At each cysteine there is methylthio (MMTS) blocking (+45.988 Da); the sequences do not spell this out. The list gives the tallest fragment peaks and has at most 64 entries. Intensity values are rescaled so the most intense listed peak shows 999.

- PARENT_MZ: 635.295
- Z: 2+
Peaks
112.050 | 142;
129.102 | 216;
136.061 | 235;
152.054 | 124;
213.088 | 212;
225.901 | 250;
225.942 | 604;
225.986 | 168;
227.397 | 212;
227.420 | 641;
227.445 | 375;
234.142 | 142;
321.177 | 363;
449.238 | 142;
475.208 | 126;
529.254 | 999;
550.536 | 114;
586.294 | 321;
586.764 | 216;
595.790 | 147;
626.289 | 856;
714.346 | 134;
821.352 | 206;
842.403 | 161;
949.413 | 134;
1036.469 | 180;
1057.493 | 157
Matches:
1) PDSQQQHQSSK | 99%
Explained intensity: 58% | Bond coverage: 8 of 10 | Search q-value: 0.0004 | Source protein: Bromodomain-containing protein 2 (BRD2, P25440) | Protein positions: 332-342 | Protein's organism: Homo sapiens | Neutral mass: 1268.575 Da | Residues whose order the peaks leave open: S3-Q4, S10-K11
Fragment matches: 129.102 y1-H2O | 213.088 b2 | 234.142 y2 | 321.177 y3 | 449.238 y4 | 475.208 b8^2 | 529.254 y9^2 | 586.294 y5 | 586.764 y10^2 | 626.289 precursor-H2O^2 | 714.346 y6 | 821.352 b7 | 842.403 y7 | 949.413 b8 | 1057.493 y9

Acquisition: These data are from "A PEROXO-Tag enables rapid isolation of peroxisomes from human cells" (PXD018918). Taxon: Homo sapiens. The sample: strain: HEK293T; material: whole-cell lysate; extract: none (whole-cell digest); pool: Control-PEROXO and HA-PEROXO cells combined, high pH fractionated. Protein cleavage by trypsin. Measurements were performed with Q Exactive HF-X as the instrument.